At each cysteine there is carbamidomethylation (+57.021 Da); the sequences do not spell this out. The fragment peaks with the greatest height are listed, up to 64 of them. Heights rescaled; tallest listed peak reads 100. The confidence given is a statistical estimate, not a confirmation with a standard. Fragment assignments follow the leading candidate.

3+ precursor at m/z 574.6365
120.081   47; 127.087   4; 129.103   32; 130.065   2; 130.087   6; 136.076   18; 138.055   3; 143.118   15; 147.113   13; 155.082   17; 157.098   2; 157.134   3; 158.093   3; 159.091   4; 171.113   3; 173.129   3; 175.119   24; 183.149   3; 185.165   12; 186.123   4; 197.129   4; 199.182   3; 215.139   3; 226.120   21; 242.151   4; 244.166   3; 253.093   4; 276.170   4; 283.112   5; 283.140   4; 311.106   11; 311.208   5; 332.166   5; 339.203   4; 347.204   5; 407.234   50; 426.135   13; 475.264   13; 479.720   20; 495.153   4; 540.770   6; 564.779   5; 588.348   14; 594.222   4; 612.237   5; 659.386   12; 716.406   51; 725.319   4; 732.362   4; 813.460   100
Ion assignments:
- 127.087: internal PG-CO
- 136.076: imm. Y
- 155.082: internal PG
- 158.093: y1-NH3+
- 175.119: y1+
- 226.120: internal PGA
- 242.151: internal LQ
- 276.170: y2+
- 283.112: a2+
- 311.106: b2+
- 339.203: internal ALPG
- 347.204: y3+
- 407.234: y8++
- 426.135: b3+
- 475.264: y4+
- 495.153: b4-H2O+
- 588.348: y5+
- 594.222: b5-H2O+
- 612.237: b5+
- 659.386: y6+
- 716.406: y7+
- 725.319: b6+
- 732.362: b7-CH4SO+
- 813.460: y8+
Proposed peptide: M[+15.9949]YDSVLALPGALQATR
Confidence in the match: 0.99
Other possibilities: none
Modified residues: oxidation on M1; Precursor mass error: +3.4 ppm; Intensity explained: 65%; Bonds covered: 12 of 15; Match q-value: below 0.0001; From protein: Claudin-7 (Cldn7, Q9Z261); Location: 66-81; Taxon: Mus musculus; Stretches of unproven order: M1-Y2, S4-V5, A7-L8

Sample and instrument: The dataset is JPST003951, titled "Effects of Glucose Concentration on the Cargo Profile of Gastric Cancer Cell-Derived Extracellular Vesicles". The sample comes from Mus musculus. Protease: trypsin. Data were collected on Q Exactive.